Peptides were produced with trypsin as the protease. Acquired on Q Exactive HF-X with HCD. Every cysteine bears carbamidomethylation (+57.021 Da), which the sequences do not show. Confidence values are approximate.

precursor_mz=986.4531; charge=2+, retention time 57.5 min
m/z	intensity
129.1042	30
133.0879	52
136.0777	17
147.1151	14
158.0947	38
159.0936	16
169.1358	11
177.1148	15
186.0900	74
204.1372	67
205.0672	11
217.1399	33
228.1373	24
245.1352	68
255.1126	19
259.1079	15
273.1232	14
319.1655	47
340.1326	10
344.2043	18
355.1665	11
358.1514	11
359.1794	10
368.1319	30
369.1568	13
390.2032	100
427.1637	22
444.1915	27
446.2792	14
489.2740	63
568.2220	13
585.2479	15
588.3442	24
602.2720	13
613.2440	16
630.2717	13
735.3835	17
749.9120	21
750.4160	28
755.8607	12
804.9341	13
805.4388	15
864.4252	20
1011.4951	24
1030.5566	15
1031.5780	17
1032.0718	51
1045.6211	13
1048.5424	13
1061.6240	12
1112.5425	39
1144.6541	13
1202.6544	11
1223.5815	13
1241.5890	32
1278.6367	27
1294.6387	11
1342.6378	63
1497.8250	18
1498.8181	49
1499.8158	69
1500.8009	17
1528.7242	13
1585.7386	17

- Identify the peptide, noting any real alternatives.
  NASNGWTETFEM(ox)VVADGK (99%)

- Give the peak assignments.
  m/z 147.1151: y1
m/z 204.1372: y2
m/z 319.1655: y3
m/z 390.2032: y4
m/z 489.2740: y5
m/z 588.3442: y6
m/z 735.3835: y7
m/z 864.4252: y8
m/z 1011.4951: y9
m/z 1112.5425: y10
m/z 1241.5890: y11
m/z 1342.6378: y12
m/z 1528.7242: y13
m/z 1585.7386: y14
m/z 186.0900: b2
m/z 273.1232: b3
m/z 444.1915: b5
m/z 630.2717: b6
m/z 129.1042: y1-H2O
m/z 1048.5424: y10-CH4SO
m/z 1223.5815: y11-H2O
m/z 1278.6367: y12-CH4SO
m/z 755.8607: y13-H2O^2+
m/z 255.1126: b3-H2O
m/z 369.1568: b4-H2O
m/z 427.1637: b5-NH3
m/z 613.2440: b6-NH3
m/z 158.0947: a2
m/z 602.2720: a6
m/z 259.1079: int. SNG
m/z 159.0936: imm W

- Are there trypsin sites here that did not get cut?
  No site was missed.

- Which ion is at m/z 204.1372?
  m/z 204.1372 is due to y2, that is, the last 2 residues (GK), charge 1+.